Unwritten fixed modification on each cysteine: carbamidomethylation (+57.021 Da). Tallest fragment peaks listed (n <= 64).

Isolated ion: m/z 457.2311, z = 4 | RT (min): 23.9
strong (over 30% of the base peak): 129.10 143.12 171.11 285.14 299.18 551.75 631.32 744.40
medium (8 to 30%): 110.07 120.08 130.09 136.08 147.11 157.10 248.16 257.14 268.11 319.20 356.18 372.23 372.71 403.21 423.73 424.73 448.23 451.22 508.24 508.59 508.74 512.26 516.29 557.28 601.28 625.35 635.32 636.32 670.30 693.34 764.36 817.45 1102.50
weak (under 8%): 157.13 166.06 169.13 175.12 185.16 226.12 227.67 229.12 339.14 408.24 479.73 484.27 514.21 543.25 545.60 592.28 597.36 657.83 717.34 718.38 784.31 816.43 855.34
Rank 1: GVFHAIVSGGHECGVATK, firm, 99%
Modified residues: only the fixed ones; Monoisotopic mass: 1824.8941 Da; Explained intensity: 54%; Protein: Granzyme K (GZMK, P49863); Location: 222-239; Organism: Homo sapiens; Order taken from the database: G1-V2, F3-H4, C13-V15
Explained peaks: {"110.07": "H immonium", "120.08": "F immonium", "129.10": "a2", "130.09": "y1-NH3", "143.12": "int(VA-CO)", "147.11": "y1", "157.10": "b2", "171.11": "int(VA)", "248.16": "y2", "257.14": "int(FH-CO)", "285.14": "int(FH)", "319.20": "y3", "339.14": "int(SGGH)", "451.22": "y8++", "479.73": "y9++", "484.27": "a5", "508.24": "y10++", "512.26": "b5", "551.75": "y11++", "557.28": "y16+++", "592.28": "y12-H2O++", "601.28": "y12++", "625.35": "b6", "635.32": "y6", "657.83": "y13++", "693.34": "y14++", "764.36": "y7", "1102.50": "y11"}

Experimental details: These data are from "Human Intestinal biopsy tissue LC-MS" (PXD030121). The sample was sourced from Homo sapiens. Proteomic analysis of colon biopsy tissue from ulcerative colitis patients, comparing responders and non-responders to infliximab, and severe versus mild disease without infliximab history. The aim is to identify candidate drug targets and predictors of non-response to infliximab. The peptides result from digestion with trypsin. Peptides were fragmented with HCD and the spectra were recorded on Orbitrap Exploris 480.